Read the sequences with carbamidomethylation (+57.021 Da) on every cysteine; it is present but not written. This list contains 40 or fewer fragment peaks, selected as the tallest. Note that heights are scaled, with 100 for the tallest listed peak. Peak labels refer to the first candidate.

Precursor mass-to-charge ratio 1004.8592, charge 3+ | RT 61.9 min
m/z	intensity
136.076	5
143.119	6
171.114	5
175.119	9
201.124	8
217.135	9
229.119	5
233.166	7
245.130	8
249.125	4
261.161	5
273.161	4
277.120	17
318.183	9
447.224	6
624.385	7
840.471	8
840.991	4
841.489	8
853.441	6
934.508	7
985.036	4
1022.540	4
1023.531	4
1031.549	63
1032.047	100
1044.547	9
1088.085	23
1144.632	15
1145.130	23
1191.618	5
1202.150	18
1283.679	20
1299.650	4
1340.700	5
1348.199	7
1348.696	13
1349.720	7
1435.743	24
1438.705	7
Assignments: 175.119 y1, 1031.549 y17++, 1088.085 y18++, 1144.632 y19++, 1202.150 y20++, 1283.679 y21++, 1348.199 y22++, 171.114 b2, 318.183 b3, 447.224 b4, 1299.650 y10-NH3, 1022.540 y17-H2O++, 143.119 a2, 136.076 immonium Y, 1032.047 y17++ isotope, 1145.130 y19++ isotope, 1348.696 y22++ isotope
Proposed peptide: GLFEYDLLPFLSSTISPYYRQSLFR
Assignment confidence: 0.90
Modified residues: none
Monoisotopic mass: 3011.5433 Da
Precursor mass error: +4.1 ppm
Explained intensity: 66%
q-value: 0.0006
Protein match: Alpha-crystallin A chain (CRYAA, P02489)
Location: 30-54
Organism: Homo sapiens
Neutral mass: 3011.556 Da
Termini: one end was not made by the enzyme

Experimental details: Derived from Homo sapiens. Sample details: material: lens fiber cells; extract: urea-insoluble fraction; lens region: inner nucleus. The digestion used trypsin. The instrument was Q Exactive, and the fragmentation method was HCD.